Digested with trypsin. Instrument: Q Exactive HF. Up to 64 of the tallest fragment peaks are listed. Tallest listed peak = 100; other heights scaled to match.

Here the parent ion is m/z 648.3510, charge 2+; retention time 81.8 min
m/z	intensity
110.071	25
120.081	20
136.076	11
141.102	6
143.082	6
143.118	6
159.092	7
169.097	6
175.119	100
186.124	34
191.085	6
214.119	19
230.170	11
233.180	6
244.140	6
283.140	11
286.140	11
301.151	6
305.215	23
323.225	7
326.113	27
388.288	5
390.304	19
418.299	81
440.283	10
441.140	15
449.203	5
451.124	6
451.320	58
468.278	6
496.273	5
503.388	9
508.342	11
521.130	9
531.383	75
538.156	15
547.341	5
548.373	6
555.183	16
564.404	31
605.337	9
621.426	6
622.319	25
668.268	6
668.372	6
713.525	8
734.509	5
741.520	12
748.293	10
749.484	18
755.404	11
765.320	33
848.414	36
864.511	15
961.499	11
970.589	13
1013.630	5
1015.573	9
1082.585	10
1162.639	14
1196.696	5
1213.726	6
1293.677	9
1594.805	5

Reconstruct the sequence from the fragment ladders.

Precursor m/z 648.3510 at 2+ works out to 1294.687 Da neutral mass.

y ladder from the C-terminus, baseline water + proton = 19.018:
y1 175.119: +156.101 = R
y2 326.113: +150.994 = C(+47.98)
y3 441.140: +115.027 = D
y4 555.183: +114.043 = N
y5 668.268: +113.085 = L/I
y6 765.320: +97.052 = P
Delta mass, final y ion to intact peptide (MH+): 530.37 = a mass that would fit L/I + L/I, after taking off the terminal +304.21

Here is the b series, read from the N-terminus and starting from a proton (1.007):
b1 418.299: +417.292 = L/I with the terminal +304.21
b2 531.383: +113.084 = L/I
b4 741.520: +210.137 = a gap that fits L/I + P (order open)
b6 970.589: +229.069 = a gap that fits D + N (order open)
Subtracting water and the last b ion from MH+: 307.10 = a gap that fits C(+57.02) + F (order open)

The peptide comes out as [+304.2071]-LLPLNDC[+47.9847]R, calculated mass 1294.688 Da. The masses do not tell L from I, so that choice is not read from the ladders.

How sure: 90%
Assignments: y(1) at 175.119, intact tag at 305.215, y(2) at 326.113, a(1) at 390.304, b(1) at 418.299, y(3) at 441.140, a(2) at 503.388, b(2) at 531.383, y(4)-NH3 at 538.156, y(4) at 555.183, y(5) at 668.268, a(4) at 713.525, b(4) at 741.520, y(6)-NH3 at 748.293, y(6) at 765.320, b(6) at 970.589